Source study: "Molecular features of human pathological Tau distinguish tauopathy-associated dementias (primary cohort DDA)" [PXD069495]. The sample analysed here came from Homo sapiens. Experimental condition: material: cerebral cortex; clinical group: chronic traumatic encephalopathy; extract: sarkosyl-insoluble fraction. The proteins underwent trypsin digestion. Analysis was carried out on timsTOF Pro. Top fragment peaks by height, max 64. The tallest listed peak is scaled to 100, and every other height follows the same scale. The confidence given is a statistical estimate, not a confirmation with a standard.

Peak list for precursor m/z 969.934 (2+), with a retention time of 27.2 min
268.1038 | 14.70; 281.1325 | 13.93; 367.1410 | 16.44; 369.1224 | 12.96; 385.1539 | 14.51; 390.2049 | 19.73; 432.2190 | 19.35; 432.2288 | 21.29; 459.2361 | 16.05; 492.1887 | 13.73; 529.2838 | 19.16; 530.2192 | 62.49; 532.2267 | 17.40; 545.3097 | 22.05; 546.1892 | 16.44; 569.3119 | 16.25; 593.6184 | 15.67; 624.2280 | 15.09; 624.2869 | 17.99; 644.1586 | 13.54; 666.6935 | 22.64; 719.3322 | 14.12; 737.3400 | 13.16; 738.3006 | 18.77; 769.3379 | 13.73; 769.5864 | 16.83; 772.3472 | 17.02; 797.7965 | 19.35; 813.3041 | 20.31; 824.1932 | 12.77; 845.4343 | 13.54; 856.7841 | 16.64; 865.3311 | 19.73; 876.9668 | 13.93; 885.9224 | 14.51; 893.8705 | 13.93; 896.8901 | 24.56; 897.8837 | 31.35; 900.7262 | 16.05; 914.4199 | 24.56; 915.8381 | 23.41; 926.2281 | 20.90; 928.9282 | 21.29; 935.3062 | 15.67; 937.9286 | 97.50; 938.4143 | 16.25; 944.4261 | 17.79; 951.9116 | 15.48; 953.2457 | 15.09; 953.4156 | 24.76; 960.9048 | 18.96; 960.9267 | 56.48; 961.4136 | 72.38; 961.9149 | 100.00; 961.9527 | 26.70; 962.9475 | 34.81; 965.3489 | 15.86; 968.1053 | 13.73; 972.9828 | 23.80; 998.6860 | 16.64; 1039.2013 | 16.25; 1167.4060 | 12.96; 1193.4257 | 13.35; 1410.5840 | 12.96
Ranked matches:
  EREDEIATM[+15.9949]EC[+71.0371]INNGK (confidence 90%)
Modified residues: oxidation on M9 and propionamide on C11; Calculated mass: 1937.8459 Da; Bonds covered: 6 of 15; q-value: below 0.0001; Protein: 4-trimethylaminobutyraldehyde dehydrogenase (ALDH9A1, P49189); Taxon: Homo sapiens; Measured neutral mass: 1937.853 Da; Order taken from the database: E1-D4, E5-I6, A7-T8, M9-C11, N13-G15
Annotation: y4 at 432.2190, y5 at 545.3097, b4 at 530.2192, b6 at 772.3472, b8 at 944.4261, b15^2 at 896.8901, precursor-64^2 at 937.9286, precursor-18^2 at 960.9267, precursor-17^2 at 961.4136, precursor-17^2 iso1 at 961.9149